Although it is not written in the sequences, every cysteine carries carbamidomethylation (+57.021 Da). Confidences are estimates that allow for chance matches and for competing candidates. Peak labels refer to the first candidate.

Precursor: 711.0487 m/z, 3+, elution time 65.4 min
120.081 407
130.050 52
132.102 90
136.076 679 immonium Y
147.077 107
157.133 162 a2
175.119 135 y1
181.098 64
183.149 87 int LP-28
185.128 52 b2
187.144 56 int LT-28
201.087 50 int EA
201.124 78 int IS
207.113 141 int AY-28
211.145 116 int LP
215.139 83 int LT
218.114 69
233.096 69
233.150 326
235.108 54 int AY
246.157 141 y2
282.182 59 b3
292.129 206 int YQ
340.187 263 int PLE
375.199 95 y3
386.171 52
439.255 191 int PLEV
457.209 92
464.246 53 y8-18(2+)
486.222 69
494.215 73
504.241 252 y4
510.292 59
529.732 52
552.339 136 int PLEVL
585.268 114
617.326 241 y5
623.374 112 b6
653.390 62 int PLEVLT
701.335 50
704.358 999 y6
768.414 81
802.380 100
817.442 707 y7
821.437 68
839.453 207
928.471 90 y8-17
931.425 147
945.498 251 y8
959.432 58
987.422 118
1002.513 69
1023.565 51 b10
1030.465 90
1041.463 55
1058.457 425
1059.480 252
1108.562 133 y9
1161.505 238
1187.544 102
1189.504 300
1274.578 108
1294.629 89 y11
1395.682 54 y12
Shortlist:
1. ALPLEVLTN(+0.98)AYQISLEEAR (probable)
Mods: deamidation on N9
Mass error: +1.6 ppm
Explained intensity: 59%
Bond coverage: 14 of 18
Precursor neutral mass: 2130.124 Da

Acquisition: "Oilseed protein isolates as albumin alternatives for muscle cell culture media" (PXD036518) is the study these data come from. The sample: organism: Brassica napus; material: rapeseed protein isolate; extract: alkaline extraction, acid precipitation, soluble at pH 7.2, ultrafiltration 3 kDa. Protease for the digest: trypsin. Note that the data were acquired on Orbitrap Exploris 480 with HCD fragmentation.